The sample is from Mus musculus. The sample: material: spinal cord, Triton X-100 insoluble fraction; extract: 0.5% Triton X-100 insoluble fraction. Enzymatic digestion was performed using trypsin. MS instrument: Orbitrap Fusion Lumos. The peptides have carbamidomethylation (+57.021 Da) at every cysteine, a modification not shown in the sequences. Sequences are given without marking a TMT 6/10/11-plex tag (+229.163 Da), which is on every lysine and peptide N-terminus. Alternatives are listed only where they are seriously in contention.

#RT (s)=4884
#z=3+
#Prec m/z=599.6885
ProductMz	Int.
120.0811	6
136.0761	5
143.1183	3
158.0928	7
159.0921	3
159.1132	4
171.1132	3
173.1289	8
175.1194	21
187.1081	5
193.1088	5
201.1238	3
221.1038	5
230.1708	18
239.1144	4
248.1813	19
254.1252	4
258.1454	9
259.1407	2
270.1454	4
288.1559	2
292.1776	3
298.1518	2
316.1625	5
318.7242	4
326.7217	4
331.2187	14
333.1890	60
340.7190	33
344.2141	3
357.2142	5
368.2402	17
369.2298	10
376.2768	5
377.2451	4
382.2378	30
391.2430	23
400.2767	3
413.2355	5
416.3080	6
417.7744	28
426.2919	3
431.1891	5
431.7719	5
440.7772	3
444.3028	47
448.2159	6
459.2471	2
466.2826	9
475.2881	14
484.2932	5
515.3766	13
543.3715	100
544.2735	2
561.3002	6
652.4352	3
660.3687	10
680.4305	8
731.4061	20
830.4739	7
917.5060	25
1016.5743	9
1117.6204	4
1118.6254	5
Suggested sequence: TLVHTVSVAVIDGTR
Probability correct: 0.99
Other candidates: none in contention
Theoretical neutral mass: 1796.0359 Da
Mass error: +4.3 ppm
Matched intensity: 80%
Backbone bonds with an ion: 13 of 14
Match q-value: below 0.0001
Source protein: A-kinase anchor protein 12 (Akap12, Q9WTQ5)
Species: Mus musculus
Neutral mass: 1796.044 Da
Interpreted peaks:
175.1194  y1
333.1890  y3
448.2159  y4
561.3002  y5
660.3687  y6
731.4061  y7
830.4739  y8
917.5060  y9
1016.5743  y10
1117.6204  y11
331.2187  b1
444.3028  b2
543.3715  b3
680.4305  b4
340.7190  b4^2+
391.2430  b5^2+
440.7772  b6^2+
484.2932  b7^2+
158.0928  y1-17
259.1407  y2-17
316.1625  y3-17
431.1891  y4-17
544.2735  y5-17
426.2919  b2-18
382.2378  b5-18^2+
431.7719  b6-18^2+
475.2881  b7-18^2+
416.3080  a2
515.3766  a3
652.4352  a4
143.1183  internal VA-28
159.1132  internal VS-28
171.1132  internal VA
173.1289  internal TV-28
187.1081  internal VS
201.1238  internal TV
221.1038  internal HT-18
239.1144  internal HT
258.1454  internal SVA
270.1454  internal TVS-18
288.1559  internal TVS
357.2142  internal VSVA
230.1708  cleaved tag
1118.6254  y11 13C